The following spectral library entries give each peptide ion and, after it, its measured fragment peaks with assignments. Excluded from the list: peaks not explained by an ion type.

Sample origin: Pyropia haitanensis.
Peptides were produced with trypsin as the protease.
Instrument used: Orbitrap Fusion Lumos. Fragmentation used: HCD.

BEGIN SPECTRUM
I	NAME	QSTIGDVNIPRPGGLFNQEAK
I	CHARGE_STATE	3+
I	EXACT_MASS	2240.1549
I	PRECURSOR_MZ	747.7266
#mass/charge abundance Annotation
198.089 0.11 b2-H2O
216.098 0.13 b2
218.150 0.18 y2
299.135 0.15 b3-H2O
317.147 0.09 b3
385.209 0.14 internal IGDV
589.298 0.15 y5
657.351 0.28 y12(2+)
713.904 0.13 y13(2+)
741.730 0.46 parent-H2O(3+)
744.408 0.11 b15-H2O(2+)
770.915 0.24 y14(2+)
820.452 0.38 y15(2+)
877.975 0.15 y16(2+)
897.976 0.11 y17-NH3(2+)
906.480 1.00 y8
963.026 0.20 y18(2+)
1003.508 0.14 b19-H2O(2+)
1013.545 0.24 y19(2+)
1060.538 0.14 y10
1313.690 0.33 y12
END SPECTRUM
Match confidence: high

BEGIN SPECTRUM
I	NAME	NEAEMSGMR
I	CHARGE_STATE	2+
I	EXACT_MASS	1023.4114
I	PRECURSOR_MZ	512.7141
#mass/charge abundance Annotation
102.055 0.07 immonium E
175.120 0.29 y1
216.098 0.40 a2
226.082 0.16 b2-H2O
244.093 0.33 b2
315.127 0.12 b3
363.181 0.16 y3
450.215 0.27 y4
581.259 0.49 y5
710.302 0.58 y6
781.336 1.00 y7
910.380 0.14 y8
END SPECTRUM
Match confidence: high

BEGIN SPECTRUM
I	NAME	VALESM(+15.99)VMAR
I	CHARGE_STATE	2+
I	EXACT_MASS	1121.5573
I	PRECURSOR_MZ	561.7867
#mass/charge abundance Annotation
143.117 0.42 a2
157.133 0.16 internal AL-CO
171.112 0.54 b2
175.119 0.11 y1
185.128 0.10 internal AL
215.139 0.20 internal LE-CO
243.134 0.24 internal LE
246.156 0.13 y2
284.198 0.14 b3
355.673 0.05 y6(2+)
377.198 0.22 y3
467.728 0.08 y8-H2O(2+)
476.267 0.19 y4
476.733 0.08 y8(2+)
623.302 0.15 y5
646.336 0.54 y6-CH4SO
710.334 1.00 y6
775.380 0.60 y7-CH4SO
821.367 0.11 y7-H2O
839.377 0.89 y7
888.464 0.54 y8-CH4SO
952.461 0.56 y8
959.505 0.22 y9-CH4SO
1023.502 0.30 y9
END SPECTRUM
Match confidence: high

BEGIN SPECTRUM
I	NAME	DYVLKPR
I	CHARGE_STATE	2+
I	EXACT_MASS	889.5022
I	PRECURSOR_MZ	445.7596
#mass/charge abundance Annotation
136.076 0.10 immonium Y
175.119 0.12 y1
251.103 0.97 a2
255.146 0.10 y2-NH3
272.172 0.17 y2
279.098 0.37 b2
306.713 0.11 y5(2+)
378.168 0.08 b3
388.246 0.07 y6(2+)
400.267 0.30 y3
513.352 1.00 y4
612.420 0.65 y5
END SPECTRUM
Match confidence: high